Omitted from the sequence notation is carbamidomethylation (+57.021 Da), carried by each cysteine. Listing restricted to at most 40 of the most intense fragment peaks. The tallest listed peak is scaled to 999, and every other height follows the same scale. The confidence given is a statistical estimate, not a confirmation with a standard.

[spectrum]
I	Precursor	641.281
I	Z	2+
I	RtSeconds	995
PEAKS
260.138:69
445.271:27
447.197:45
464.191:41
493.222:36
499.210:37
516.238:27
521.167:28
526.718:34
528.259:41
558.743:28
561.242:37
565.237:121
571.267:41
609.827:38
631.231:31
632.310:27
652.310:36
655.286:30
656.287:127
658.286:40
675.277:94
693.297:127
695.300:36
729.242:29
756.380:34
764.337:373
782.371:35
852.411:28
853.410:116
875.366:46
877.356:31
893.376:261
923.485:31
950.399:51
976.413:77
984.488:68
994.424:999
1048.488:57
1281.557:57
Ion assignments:
260.138,a2
464.191,y3
565.237,y4
693.297,y5
764.337,y6
875.366,y7-H2O
893.376,y7
976.413,y8-H2O
994.424,y8
1281.557,precursor
Leading candidate: TWTEAQTECR
Chance of being right: 99%
PTMs: only the fixed ones; Chemical formula: C52H80N16O20S; Monoisotopic mass: 1280.5456 Da; Explained intensity: 62%; Bond coverage: 6 of 9; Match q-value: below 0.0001; Measured neutral mass: 1280.547 Da; Order taken from the database: T1-W2, E8-R10

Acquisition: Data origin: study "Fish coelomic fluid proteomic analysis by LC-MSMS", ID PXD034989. The digesting enzyme was trypsin. Mass spectrometer: timsTOF Pro.